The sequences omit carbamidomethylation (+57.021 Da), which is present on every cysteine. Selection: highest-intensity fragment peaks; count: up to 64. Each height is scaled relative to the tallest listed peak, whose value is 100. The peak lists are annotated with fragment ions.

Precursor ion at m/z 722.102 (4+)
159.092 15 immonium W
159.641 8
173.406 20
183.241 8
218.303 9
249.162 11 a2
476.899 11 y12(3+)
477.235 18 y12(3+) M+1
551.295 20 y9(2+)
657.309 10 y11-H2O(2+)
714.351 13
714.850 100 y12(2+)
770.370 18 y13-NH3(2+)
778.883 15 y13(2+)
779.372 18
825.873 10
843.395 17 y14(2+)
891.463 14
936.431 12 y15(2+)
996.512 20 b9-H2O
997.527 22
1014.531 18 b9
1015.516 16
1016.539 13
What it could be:
1. YLTDHVVSVWEQPDDGIWEIRGDR, 60%
Measured neutral mass: 2884.379 Da

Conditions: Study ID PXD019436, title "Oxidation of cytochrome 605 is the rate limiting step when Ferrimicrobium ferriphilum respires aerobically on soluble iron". Origin (species): Ferrimicrobium acidiphilum DSM 19497. Conditions of this sample: strain: DSM 19497; material: cells. The peptides result from digestion with trypsin. MS instrument: Orbitrap Fusion | fragmentation: HCD.